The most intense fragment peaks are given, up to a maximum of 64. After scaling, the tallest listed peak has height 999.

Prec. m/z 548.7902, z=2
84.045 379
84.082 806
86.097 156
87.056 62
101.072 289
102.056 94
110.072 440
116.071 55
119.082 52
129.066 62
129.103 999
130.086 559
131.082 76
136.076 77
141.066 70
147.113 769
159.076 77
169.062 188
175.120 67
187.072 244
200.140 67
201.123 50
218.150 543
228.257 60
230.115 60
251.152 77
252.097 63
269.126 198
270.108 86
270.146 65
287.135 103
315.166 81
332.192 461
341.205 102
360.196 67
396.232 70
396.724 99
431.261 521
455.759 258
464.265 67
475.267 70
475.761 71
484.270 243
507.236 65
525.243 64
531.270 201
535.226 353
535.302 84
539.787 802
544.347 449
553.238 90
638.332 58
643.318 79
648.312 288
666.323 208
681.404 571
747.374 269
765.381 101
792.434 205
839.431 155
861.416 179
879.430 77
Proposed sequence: EGTQHLVNAK, probability 0.99
Bonds covered: 8 of 9
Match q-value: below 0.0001
Protein: Uncharacterized protein (MXAN_3776, Q1D5W5)
Protein's organism: Myxococcus xanthus
Interpreted peaks: 147.11 -> y1, 218.15 -> y2, 332.19 -> y3, 431.26 -> y4, 544.35 -> y5, 681.40 -> y6, 341.21 -> y6^2, 455.76 -> y8^2, 484.27 -> y9^2, 187.07 -> b2, 553.24 -> b5, 666.32 -> b6, 879.43 -> b8, 129.10 -> y1-H2O, 130.09 -> y1-NH3, 200.14 -> y2-H2O, 201.12 -> y2-NH3, 315.17 -> y3-NH3, 792.43 -> y7-NH3, 396.72 -> y7-NH3^2, 475.27 -> y9-H2O^2, 475.76 -> y9-NH3^2, 169.06 -> b2-H2O, 270.11 -> b3-H2O, 535.23 -> b5-H2O, 648.31 -> b6-H2O, 747.37 -> b7-H2O, 861.42 -> b8-H2O, 102.06 -> a1, 159.08 -> a2, 525.24 -> a5, 539.79 -> precursor-H2O^2, 230.12 -> int TQ, 251.15 -> int HL, 269.13 -> int GTQ-H2O, 287.14 -> int GTQ, 464.27 -> int HLVN, 84.05 -> imm E-H2O, 84.08 -> imm K-NH3, 86.10 -> imm L/I, 87.06 -> imm N, 101.07 -> imm Q, 110.07 -> imm H

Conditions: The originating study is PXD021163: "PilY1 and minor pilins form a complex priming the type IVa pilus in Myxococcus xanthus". The sample was obtained from Myxococcus xanthus DK 1622. Sample details: strain: DK1622 derivative. Proteolysis was carried out with trypsin. Measured on Q Exactive.